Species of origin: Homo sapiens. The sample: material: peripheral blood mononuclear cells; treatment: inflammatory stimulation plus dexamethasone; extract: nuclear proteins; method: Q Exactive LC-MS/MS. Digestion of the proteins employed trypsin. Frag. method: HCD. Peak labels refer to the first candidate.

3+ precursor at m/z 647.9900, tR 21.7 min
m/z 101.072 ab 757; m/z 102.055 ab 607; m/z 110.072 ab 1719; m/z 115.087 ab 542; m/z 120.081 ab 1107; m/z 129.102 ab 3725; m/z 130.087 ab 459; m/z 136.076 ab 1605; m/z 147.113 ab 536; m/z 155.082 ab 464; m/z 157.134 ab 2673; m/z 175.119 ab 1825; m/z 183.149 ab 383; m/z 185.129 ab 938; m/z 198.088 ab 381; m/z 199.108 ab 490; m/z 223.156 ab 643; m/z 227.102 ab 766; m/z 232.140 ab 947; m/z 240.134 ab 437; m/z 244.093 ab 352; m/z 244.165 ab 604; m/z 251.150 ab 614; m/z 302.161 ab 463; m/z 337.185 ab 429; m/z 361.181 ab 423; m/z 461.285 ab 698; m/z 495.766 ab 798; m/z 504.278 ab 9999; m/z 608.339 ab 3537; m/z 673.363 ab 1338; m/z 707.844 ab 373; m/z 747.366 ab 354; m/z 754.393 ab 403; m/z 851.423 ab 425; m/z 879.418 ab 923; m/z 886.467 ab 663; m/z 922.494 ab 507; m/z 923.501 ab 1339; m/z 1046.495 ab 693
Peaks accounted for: 101.072 [imm. Q], 102.055 [imm. E], 110.072 [imm. H], 136.076 [imm. Y], 157.134 [a2+], 175.119 [y1+], 185.129 [b2+], 223.156 [internal LH-CO], 232.140 [y2+], 251.150 [internal LH], 495.766 [y9-NH3++], 504.278 [y9++], 707.844 [y12++], 754.393 [y7+], 879.418 [y16++]
ID: ALGSAQYEDPRNLHSAGR - 0.90
Share of listed intensity explained: 54%; Protein's organism: Homo sapiens